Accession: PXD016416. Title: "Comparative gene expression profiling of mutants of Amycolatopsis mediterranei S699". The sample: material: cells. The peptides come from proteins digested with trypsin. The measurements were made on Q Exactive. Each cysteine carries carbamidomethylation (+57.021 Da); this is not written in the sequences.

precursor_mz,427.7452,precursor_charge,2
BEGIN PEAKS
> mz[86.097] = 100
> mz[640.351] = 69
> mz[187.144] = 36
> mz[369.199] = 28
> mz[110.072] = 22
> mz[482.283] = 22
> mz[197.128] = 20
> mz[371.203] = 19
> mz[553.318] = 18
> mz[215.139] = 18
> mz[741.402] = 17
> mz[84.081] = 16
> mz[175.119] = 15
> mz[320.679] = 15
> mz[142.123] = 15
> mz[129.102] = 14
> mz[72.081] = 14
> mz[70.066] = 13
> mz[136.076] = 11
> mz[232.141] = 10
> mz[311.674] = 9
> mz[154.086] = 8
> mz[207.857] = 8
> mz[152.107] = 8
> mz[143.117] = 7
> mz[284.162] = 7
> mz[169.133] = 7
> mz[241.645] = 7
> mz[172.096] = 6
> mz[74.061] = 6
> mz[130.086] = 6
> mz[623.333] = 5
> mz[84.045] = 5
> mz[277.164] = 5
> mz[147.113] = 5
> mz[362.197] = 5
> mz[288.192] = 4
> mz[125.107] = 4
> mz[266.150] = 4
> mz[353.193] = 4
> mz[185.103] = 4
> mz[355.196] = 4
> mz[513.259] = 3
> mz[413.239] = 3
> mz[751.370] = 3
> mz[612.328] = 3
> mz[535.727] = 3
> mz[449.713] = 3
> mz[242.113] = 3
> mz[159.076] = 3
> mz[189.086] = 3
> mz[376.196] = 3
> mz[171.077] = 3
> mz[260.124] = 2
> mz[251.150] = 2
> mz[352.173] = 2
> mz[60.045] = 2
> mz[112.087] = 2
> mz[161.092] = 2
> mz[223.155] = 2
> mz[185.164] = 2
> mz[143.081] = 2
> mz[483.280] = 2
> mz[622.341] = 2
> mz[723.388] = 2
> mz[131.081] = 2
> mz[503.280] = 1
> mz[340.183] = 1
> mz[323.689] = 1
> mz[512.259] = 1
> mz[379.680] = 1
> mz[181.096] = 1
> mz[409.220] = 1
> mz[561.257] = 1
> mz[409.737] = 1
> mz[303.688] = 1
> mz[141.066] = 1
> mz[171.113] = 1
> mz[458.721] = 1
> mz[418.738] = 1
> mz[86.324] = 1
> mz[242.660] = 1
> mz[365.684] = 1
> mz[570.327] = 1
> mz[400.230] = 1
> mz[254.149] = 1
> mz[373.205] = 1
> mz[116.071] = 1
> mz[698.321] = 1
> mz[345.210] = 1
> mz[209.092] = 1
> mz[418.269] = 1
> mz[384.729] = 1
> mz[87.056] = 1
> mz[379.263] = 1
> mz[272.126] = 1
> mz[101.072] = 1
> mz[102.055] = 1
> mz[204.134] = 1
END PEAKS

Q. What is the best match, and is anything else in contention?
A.
- LTSALHGR: 99%

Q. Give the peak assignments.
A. 175.119: y1, 232.141: y2, 369.199: y3, 482.283: y4, 241.645: y4 2+, 553.318: y5, 277.164: y5 2+, 640.351: y6, 320.679: y6 2+, 741.402: y7, 371.203: y7 2+, 215.139: b2, 373.205: b4, 352.173: y3-NH3, 622.341: y6-H2O, 311.674: y6-H2O 2+, 723.388: y7-H2O, 362.197: y7-H2O 2+, 197.128: b2-H2O, 284.162: b3-H2O, 355.196: b4-H2O, 187.144: a2, 345.210: a4, 418.738: parent-H2O 2+, 131.081: int(SA-CO), 141.066: int(SA-H2O), 159.076: int(SA), 161.092: int(TS-CO), 171.077: int(TS-H2O), 189.086: int(TS), 223.155: int(LH-CO), 242.113: int(TSA-H2O), 251.150: int(LH), 260.124: int(TSA), 409.220: int(SALH), 60.045: immonium S, 74.061: immonium T, 86.097: immonium L/I, 110.072: immonium H, 112.087: immonium R-NH3